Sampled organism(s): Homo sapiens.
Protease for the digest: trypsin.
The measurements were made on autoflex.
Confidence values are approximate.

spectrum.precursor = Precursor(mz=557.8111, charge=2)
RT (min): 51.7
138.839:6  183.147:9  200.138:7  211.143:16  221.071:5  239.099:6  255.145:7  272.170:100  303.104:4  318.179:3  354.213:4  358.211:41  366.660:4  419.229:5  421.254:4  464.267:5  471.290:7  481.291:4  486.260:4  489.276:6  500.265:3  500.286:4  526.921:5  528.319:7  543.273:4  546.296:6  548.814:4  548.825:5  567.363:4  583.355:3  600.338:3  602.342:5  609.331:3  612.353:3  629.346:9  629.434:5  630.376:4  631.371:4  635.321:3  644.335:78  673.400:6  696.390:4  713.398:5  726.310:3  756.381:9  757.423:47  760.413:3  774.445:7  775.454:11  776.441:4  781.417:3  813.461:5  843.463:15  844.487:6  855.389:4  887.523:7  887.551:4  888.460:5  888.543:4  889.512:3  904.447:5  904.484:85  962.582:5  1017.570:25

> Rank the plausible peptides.
PIFLGTVDPR (99%)

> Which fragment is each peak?
* 272.170 = y2
* 486.260 = y4
* 644.335 = y6
* 757.423 = y7
* 904.484 = y8
* 1017.570 = y9
* 211.143 = b2
* 358.211 = b3
* 471.290 = b4
* 528.319 = b5
* 843.463 = b8
* 255.145 = y2-NH3
* 500.286 = y9-H2O^2
* 183.147 = a2
* 548.814 = prec-H2O^2
* 318.179 = internal FLG
* 419.229 = internal FLGT

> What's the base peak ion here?
The peak at m/z 272.170 belongs to y2, i.e. the last 2 residues (PR), charge 1+.

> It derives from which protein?
Alanine--tRNA ligase, mitochondrial (AARS2, Q5JTZ9), residues 84 to 93.